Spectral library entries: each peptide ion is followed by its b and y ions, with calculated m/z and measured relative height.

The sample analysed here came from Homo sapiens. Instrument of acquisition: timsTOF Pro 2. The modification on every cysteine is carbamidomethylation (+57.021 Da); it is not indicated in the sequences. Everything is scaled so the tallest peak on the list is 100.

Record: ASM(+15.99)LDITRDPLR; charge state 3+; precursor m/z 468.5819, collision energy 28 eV
306.112 29 b3
379.219 33 y6++
385.256 43 y3
435.761 39 y7++
493.275 28 y8++
500.283 30 y4
534.223 22 b5
549.817 100 y9++
623.335 5 y10++
666.851 53 y11++

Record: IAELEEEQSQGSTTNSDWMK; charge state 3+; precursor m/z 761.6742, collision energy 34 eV
290.133 45 y4++
314.171 94 b3
427.255 57 b4
464.233 56 y3
535.235 74 y9++
556.298 46 b5
563.745 56 y10++
579.260 37 y4
627.775 87 y11++
666.292 48 y5
671.291 85 y12++
685.340 52 b6
735.320 76 y13++
780.334 100 y6
814.383 61 b7
864.362 80 y15++
881.382 47 y7
942.441 51 b8
982.430 98 y8
985.426 57 y17++
1029.474 58 b9
1069.462 15 y9
1085.466 44 y19++
1126.483 48 y10
1157.532 20 b10
1214.554 34 b11
1254.542 55 y11
1341.574 44 y12
1469.633 28 y13

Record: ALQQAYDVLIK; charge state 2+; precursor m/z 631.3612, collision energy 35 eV
313.187 35 b3
373.281 35 y3
441.246 37 b4
472.349 50 y4
512.283 51 b5
587.376 74 y5
675.346 38 b6
750.440 79 y6
821.477 100 y7
949.535 81 y8
1077.594 30 y9

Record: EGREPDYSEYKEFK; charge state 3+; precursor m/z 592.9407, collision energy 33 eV
294.181 43 y2
342.651 31 b6++
343.172 6 b3
422.216 29 y6++
423.224 13 y3
424.183 38 b7++
465.732 25 y7++
472.215 14 b4
532.220 42 b9++
547.264 30 y8++
551.319 58 y4
569.268 27 b5
684.295 100 b6
714.382 59 y5
742.320 22 b12++
795.875 19 y12++
815.855 30 b13++
824.386 21 y13++
843.425 27 y6
847.358 29 b7
930.457 68 y7
934.390 22 b8
1063.433 34 b9
1093.520 5 y8

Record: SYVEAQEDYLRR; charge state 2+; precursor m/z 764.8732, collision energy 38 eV
479.214 5 b4
607.367 100 y4
807.352 78 b7
851.437 70 y6
979.496 53 y7